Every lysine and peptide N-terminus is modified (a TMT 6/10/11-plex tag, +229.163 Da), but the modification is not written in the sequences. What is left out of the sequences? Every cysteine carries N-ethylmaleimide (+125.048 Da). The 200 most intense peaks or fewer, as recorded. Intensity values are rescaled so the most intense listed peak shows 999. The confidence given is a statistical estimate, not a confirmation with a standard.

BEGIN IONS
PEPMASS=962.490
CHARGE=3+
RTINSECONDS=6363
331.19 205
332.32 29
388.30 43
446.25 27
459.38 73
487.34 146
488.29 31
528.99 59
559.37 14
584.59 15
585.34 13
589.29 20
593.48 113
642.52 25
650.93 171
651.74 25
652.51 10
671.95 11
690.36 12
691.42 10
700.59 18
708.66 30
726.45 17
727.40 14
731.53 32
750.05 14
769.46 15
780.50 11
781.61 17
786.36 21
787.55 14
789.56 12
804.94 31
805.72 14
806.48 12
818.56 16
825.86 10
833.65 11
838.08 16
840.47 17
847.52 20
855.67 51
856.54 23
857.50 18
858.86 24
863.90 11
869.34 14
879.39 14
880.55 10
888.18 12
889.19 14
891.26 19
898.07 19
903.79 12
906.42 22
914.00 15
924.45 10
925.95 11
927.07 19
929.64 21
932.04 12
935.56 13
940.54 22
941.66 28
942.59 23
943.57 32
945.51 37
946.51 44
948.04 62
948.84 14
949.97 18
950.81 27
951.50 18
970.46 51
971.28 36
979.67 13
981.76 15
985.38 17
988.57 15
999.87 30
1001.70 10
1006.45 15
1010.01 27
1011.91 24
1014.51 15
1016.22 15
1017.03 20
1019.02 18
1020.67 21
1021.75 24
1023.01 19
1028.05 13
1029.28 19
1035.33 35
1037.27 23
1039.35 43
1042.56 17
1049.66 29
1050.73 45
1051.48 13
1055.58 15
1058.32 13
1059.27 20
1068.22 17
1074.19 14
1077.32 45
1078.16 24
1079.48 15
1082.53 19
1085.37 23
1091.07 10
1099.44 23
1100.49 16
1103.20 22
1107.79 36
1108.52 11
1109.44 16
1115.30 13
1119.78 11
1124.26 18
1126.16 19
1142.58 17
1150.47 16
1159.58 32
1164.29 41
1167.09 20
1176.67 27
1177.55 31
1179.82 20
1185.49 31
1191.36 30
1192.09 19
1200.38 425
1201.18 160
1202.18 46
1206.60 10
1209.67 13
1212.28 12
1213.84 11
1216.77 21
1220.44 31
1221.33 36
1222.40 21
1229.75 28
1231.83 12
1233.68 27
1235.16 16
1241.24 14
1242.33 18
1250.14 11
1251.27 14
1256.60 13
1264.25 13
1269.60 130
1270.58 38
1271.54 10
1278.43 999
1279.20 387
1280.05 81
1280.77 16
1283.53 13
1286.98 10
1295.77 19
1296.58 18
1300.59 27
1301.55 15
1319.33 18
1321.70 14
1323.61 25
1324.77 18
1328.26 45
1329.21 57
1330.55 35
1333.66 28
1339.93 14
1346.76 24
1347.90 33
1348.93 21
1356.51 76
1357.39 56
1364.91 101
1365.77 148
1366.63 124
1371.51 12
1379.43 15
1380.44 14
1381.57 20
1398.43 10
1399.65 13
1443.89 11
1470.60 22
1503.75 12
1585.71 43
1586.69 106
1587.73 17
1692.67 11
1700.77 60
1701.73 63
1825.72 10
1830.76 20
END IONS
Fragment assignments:
  446.25 y4
  786.36 y7 +NII
  1185.49 y10 +ENR
  593.48 y10++
  1300.59 y11 +D
  650.93 y11++
  970.46 y16++
  1200.38 y20++
  388.30 b2 +TG
  487.34 b3 +V
  731.53 b5 +PF
  946.51 b7 +SQ
  1176.67 b9 +MV
  1323.61 b10 +F
  1470.60 b11 +F
  1585.71 b12 +D
  1700.77 b13 +D
  1050.73 b16++ +ENR
  1164.29 b18++ +NI
  1159.58 b9-NH3
  459.38 a3
  331.19 y3 or b1
  1278.43 y22++ or b20++
  488.29 b3 isotope
  1301.55 y11 isotope
  1324.77 b10 isotope
  1701.73 b13 isotope
Shortlist:
1. TGVPFSQMVFFDDENRNIIDVGR 99%
Molecular formula: C125[13C]4H198N33[15N]O39S
Share of listed intensity explained: 38%
Bonds covered: 12 of 22
Taxon: Mus musculus
Precursor neutral mass: 2884.448 Da
Order taken from the database: T1-G2, P4-F5, S6-Q7, M8-V9, E14-R16, N17-I18, D20-R23

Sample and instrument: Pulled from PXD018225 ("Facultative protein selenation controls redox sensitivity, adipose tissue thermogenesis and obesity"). Species sampled: Mus musculus. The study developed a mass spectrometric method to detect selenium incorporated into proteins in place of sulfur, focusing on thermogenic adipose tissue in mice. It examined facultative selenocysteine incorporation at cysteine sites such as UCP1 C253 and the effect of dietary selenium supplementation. The protease here was trypsin. Data were collected with CID fragmentation on LTQ Orbitrap Velos. Low-resolution MS/MS; allow 0.5 m/z on fragment masses.